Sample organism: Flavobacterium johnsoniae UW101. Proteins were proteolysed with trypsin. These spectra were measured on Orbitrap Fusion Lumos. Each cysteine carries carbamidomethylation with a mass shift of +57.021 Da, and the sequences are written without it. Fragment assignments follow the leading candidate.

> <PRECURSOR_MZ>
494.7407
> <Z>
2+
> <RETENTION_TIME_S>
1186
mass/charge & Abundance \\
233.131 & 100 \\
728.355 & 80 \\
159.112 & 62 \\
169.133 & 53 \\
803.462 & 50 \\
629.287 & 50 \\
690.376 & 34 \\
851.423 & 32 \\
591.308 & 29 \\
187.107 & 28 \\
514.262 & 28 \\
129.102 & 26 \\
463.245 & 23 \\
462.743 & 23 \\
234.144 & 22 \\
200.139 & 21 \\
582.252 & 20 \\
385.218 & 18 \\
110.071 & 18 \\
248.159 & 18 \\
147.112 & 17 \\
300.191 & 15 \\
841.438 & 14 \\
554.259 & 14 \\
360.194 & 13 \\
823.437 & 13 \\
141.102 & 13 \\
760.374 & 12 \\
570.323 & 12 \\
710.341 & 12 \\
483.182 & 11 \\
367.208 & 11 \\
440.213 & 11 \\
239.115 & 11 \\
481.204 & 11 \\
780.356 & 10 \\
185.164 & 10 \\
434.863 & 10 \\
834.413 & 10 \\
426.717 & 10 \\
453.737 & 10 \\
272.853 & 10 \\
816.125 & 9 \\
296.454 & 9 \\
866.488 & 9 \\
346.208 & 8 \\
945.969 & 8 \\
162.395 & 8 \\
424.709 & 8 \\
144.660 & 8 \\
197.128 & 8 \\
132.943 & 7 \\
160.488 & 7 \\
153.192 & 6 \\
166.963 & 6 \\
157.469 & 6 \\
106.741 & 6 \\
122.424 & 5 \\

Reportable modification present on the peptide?
Yes. Modification(s): oxidation on M1.

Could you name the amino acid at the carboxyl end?
That is lysine (K).

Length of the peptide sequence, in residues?
The peptide is 8 residues long.

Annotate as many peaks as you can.
y1+ +K 147.11 | y2+ +T 248.16 | y3+ +H 385.22 | y4+ +E 514.26 | y5+ +D 629.29 | y6+ +V 728.36 | y7+ +L 841.44 | b3+ +M(ox)LV 360.19 | y1-H2O+ 129.10 | y3-H2O+ 367.21 | y6-H2O+ 710.34 | b2-CH4SO+ 197.13 | a2+ 233.13 | precursor-CH4SO++ 462.74 | internal-VDEH 481.20 | internal-DEHT 483.18 | Imm-H 110.07 | precursor-CH4SO++ M+1 463.25

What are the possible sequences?
M(ox)LVDEHTK (prob. 99%)
Probably mixed in: SVLVNKDSK/2 at m/z 495.28, with b2+ 187.11 | y2+ 234.14 | b3+ 300.19 | y5+ 591.31 | y6+ 690.38 | y7+ 803.46